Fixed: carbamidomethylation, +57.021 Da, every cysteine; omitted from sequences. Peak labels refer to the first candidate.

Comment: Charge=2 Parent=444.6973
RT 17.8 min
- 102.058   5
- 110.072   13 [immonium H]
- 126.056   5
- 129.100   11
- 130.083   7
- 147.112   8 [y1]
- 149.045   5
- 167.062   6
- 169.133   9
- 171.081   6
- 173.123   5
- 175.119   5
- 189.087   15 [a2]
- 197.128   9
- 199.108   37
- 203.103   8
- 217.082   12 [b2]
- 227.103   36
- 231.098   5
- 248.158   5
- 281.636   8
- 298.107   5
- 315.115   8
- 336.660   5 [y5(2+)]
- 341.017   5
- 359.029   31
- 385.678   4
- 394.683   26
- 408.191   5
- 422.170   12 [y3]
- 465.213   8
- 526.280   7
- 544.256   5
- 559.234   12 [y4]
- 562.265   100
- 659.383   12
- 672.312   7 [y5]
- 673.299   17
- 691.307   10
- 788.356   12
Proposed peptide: SELHCDK
Posterior probability: 60%
Lower-ranked matches: something unlisted [40%]
Neutral mass: 887.380 Da

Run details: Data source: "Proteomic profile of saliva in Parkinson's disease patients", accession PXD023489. Derived from Homo sapiens. Experimental condition: material: saliva. Proteolysis was carried out with trypsin. Instrument of acquisition: Q Exactive.